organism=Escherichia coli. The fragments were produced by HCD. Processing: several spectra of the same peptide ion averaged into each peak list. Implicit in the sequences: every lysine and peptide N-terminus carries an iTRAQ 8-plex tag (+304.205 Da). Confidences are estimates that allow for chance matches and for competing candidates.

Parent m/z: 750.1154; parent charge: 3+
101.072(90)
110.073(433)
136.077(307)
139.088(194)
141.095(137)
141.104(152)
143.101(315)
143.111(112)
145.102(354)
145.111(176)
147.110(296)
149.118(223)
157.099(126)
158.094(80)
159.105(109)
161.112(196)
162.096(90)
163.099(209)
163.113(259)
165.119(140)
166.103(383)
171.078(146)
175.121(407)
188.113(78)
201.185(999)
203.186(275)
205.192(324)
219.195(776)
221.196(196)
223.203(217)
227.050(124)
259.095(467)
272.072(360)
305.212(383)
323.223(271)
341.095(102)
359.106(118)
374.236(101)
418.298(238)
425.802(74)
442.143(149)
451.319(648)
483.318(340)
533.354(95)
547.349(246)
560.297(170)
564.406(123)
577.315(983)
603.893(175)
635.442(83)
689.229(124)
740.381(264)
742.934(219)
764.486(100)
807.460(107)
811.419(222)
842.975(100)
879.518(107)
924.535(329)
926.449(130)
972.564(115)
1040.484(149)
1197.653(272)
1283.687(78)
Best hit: LKDGALYDEALK
Probability correct: 0.99
Intensity explained: 22%; Organism: Escherichia coli; Residues whose order the peaks leave open: G4-A5
Annotated peaks: y1 +K = 451.319; y2 +L = 564.406; y3 +A = 635.442; y4 +E = 764.486; y5 +D = 879.518; b1 +L = 418.298; b2^2 +K = 425.802; b3^2 +D = 483.318; b5^2 +GA = 547.349; b6^2 +L = 603.893; b8^2 +YD = 742.934; b9^2 +E = 807.460; b10^2 +A = 842.975; y4-17^2 = 374.236; Y immonium = 136.077; whole tag = 305.212